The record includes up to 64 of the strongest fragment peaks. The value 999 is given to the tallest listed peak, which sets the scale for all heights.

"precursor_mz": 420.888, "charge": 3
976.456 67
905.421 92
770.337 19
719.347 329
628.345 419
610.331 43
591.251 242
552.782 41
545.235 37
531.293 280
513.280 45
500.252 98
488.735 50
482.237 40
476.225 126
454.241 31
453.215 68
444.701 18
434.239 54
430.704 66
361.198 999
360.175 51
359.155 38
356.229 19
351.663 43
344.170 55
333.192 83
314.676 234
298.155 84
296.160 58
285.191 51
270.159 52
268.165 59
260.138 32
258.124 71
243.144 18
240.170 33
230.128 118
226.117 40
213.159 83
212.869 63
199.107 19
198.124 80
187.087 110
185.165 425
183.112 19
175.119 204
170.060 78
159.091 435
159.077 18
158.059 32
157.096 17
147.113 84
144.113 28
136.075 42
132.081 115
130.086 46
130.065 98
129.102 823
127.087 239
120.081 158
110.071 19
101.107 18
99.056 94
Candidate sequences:
#1 [+43.0058]-IKAWKDDWR	medium, 65%
#2 IK[+43.0058]AWKDDWR	very low, 15%
#3 other	very low, 20%
Localization is not certain.
Ion assignments for the first candidate: 175.119 y1+, 361.198 y2+, 476.225 y3+, 591.251 y4+, 719.347 y5+, 360.175 y5++, 905.421 y6+, 453.215 y6++, 976.456 y7+, 488.735 y7++, 552.782 y8++, 157.096 b1+, 285.191 b2+, 356.229 b3+, 344.170 y2-NH3+, 351.663 y5-NH3++, 444.701 y6-NH3++, 268.165 b2-NH3+, 129.102 a1+, 230.128 int. AW-CO, 258.124 int. AW, 359.155 int. KDD, 545.235 int. WKDD, 101.107 imm K, 159.091 imm W

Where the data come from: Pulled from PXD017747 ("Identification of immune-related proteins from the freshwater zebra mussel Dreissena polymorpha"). The sample originates from Dreissena polymorpha. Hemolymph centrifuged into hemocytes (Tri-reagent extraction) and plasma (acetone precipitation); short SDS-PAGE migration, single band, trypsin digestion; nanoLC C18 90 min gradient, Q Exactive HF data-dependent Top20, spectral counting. Protein digestion was performed with trypsin. MS instrument: Q Exactive HF.